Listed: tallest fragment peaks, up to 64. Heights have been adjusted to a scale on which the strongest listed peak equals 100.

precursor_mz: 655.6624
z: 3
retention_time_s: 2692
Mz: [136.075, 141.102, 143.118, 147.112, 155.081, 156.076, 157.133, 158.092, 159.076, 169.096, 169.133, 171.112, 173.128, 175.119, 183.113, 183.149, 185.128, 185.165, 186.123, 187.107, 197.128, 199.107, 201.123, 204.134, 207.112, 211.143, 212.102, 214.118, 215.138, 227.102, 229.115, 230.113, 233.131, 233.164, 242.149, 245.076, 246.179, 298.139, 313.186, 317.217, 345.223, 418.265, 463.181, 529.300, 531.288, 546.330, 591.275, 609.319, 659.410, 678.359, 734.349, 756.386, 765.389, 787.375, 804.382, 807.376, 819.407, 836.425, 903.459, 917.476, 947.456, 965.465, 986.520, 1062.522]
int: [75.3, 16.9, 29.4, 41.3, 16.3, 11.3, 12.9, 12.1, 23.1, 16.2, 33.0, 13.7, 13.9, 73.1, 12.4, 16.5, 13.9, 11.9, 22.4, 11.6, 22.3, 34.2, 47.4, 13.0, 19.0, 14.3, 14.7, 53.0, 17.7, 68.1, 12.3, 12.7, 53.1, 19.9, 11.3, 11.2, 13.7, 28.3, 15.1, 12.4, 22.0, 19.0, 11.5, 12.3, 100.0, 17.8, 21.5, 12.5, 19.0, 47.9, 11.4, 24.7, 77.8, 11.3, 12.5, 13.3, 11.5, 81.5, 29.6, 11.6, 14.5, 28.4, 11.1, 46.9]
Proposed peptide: VNVKEE[Carbamidomethyl]FPEASFGEVAR
Confidence in the match: 0.40
Not ruled out: VNVKE[Carbamidomethyl]EFPEASFGEVAR, probability 0.40; VNVK[Carbamidomethyl]EEFPEASFGEVAR, probability 0.10
Source protein: HMG box domain-containing protein (PHATRDRAFT_24886, B7FQD6) | Residues: 57-73 | Taxon: Phaeodactylum tricornutum
Peak assignments for the leading candidate: 531.288 y5; 836.425 y8; 765.389 y7; 175.119 y1; 227.102 int. PE; 214.118 b2; 678.359 y6; 1062.522 y10; 199.107 int. PE-CO; 903.459 b7; 143.118 int. VA-CO; 965.465 y9; 298.139 int. PEA; 756.386 b6; 159.076 int. AS; 186.123 a2; 345.223 y3; 591.275 int. KEE[Carbamidomethyl]F; 313.186 b3; 947.456 y9-H2O; 171.112 int. VA; 158.092 y1-NH3; 819.407 y8-NH3; 463.181 int. EE[Carbamidomethyl]F

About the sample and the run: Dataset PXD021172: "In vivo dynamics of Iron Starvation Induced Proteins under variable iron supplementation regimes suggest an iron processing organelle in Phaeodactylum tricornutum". The biological source of the sample is Phaeodactylum tricornutum. Sample details: material: cells. Protein digestion was performed with trypsin. Instrument for these spectra: Q Exactive Plus.